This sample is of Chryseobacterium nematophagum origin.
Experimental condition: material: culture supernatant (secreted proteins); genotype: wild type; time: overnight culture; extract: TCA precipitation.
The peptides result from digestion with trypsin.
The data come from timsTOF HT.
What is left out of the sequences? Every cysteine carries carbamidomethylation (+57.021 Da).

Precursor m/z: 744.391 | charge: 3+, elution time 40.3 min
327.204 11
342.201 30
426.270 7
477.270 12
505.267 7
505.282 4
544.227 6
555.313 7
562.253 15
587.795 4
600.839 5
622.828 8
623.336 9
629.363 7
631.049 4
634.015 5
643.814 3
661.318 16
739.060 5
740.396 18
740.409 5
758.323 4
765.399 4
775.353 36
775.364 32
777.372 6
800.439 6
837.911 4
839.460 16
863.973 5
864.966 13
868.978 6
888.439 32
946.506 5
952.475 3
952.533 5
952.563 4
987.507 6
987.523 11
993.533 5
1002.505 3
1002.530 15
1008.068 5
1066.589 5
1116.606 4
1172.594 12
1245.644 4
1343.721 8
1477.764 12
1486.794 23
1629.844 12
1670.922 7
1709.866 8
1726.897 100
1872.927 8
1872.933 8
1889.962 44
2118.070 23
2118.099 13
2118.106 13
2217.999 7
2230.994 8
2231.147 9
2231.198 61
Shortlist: {"LDIYPTKVEGQVINVEGNDK": "secure"}
Modified residues: none
Chemical formula: C98H159N25O34
Share of listed intensity explained: 54%
Backbone bonds with an ion: 11 of 19
Order not fixed by the main ion series: D2-I3, T6-E9, E16-K20
Peak identities:
internal PTK	327.204
b3	342.201
internal PTKV	426.270
a4	477.270
b4	505.267
y5-H2O	544.227
internal PTKVE	555.313
y5	562.253
b11++	622.828
b11++ iso1	623.336
y6	661.318
y7-NH3	758.323
y7	775.353
y8	888.439
y9	987.507
b10	1116.606
y11	1172.594
b12	1343.721
y15	1629.844
y16-NH3	1709.866
y16	1726.897
y17-NH3	1872.933
y17	1889.962
y19	2118.070
precursor	2231.147